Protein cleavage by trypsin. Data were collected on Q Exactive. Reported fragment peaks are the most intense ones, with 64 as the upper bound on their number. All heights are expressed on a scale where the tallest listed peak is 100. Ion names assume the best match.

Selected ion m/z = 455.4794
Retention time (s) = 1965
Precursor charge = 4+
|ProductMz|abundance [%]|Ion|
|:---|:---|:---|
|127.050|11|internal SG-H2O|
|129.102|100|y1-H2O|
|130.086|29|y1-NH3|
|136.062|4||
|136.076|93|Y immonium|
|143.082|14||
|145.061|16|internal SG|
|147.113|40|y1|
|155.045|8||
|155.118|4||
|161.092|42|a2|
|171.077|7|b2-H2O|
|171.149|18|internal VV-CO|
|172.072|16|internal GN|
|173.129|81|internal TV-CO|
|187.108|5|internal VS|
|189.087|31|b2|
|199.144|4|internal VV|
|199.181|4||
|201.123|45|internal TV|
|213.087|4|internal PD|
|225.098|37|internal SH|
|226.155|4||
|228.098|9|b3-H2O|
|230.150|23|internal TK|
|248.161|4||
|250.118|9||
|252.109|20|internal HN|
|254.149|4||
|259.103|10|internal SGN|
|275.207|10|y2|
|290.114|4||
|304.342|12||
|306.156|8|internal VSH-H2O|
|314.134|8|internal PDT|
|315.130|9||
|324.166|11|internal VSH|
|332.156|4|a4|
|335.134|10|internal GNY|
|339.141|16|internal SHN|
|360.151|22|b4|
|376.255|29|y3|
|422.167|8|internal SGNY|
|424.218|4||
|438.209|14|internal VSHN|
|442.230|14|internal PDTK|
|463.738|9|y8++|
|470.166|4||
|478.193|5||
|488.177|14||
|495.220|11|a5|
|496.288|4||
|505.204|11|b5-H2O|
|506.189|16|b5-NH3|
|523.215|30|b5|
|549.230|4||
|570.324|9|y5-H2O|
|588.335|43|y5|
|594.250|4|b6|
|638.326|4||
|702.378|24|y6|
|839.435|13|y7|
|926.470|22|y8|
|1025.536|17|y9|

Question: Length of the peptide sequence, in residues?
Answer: The peptide is 17 residues long.

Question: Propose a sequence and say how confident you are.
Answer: TSGNYATVVSHNPDTKK
Match probability: 0.99

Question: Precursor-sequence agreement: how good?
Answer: The calculated m/z equals 455.4800; accordingly, the error equals -1.3 ppm.

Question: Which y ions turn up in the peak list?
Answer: y1, y2, y3, y5, y6, y7, y8 and y9.

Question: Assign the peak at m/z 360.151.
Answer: m/z 360.151 corresponds to b4, i.e. the first 4 residues (TSGN), charge 1+.